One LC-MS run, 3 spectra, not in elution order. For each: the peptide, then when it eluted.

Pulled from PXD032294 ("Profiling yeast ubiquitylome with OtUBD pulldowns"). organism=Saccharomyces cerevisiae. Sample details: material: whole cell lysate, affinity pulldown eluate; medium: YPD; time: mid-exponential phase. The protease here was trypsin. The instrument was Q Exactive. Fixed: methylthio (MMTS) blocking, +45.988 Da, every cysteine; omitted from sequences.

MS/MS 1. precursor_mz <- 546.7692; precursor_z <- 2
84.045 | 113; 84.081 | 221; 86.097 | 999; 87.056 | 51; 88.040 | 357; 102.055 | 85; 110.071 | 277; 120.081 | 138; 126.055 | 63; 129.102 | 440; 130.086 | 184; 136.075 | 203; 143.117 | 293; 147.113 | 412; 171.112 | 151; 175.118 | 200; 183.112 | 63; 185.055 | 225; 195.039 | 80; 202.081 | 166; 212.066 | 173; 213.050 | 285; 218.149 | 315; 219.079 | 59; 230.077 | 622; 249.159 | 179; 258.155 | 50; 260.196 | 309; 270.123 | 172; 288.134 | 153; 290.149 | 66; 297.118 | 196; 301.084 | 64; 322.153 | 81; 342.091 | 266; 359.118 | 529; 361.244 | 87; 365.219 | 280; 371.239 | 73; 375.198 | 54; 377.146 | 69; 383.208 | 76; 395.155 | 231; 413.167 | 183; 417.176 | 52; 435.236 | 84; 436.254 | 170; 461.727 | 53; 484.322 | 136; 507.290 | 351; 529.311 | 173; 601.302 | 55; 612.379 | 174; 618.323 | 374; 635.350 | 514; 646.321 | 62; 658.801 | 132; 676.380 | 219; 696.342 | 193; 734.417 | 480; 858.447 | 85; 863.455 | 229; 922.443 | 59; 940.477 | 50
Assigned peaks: 84.045 imm(E-H2O) | 84.081 imm(K-NH3) | 87.056 imm(N) | 88.040 a1 | 102.055 imm(E) | 120.081 imm(F) | 129.102 y1-H2O | 130.086 y1-NH3 | 147.113 y1 | 202.081 a2 | 212.066 b2-H2O | 213.050 b2-NH3 | 218.149 y2 | 230.077 b2 | 290.149 AAF internal | 342.091 b3-NH3 | 359.118 b3 | 365.219 y3 | 436.254 y4 | 507.290 y5 | 618.323 y6-NH3 | 635.350 y6 | 734.417 y7 | 863.455 y8
Proposed peptides: {"DNEVQAAFAK": "confident, 99%"}
RT: 68.5 min

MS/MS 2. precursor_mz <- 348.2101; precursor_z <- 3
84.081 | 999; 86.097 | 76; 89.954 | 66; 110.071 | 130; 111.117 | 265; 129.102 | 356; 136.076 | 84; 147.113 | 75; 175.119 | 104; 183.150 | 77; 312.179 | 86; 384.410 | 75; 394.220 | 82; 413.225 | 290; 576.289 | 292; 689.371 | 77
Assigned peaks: 84.081 imm(K-NH3) | 86.097 imm(L/I) | 110.071 imm(H) | 129.102 b2 2+ | 136.076 imm(Y) | 175.119 y1 | 312.179 y2 | 413.225 y3 | 576.289 y4 | 689.371 y5
Proposed peptides: {"KKPLYTHR": "confident, 99%"}
RT: 19.2 min

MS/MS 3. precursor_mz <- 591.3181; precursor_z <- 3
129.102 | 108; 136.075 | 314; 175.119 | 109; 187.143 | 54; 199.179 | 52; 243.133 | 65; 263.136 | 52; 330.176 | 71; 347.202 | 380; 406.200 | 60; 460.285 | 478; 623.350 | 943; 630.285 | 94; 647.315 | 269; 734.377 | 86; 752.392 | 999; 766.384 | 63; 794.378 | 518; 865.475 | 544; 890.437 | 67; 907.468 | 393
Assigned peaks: 136.075 imm(Y) | 175.119 y1 | 243.133 IE internal | 330.176 y3-NH3 | 347.202 y3 | 460.285 y4 | 623.350 y5 | 630.285 b5-NH3 | 647.315 b5 | 734.377 y6-H2O | 752.392 y6 | 766.384 a6 | 794.378 b6 | 865.475 y7 | 890.437 b7-NH3 | 907.468 b7
Proposed peptides: {"KFNEQFLIEYLTAR": "confident, 99%"}
RT: 153.4 min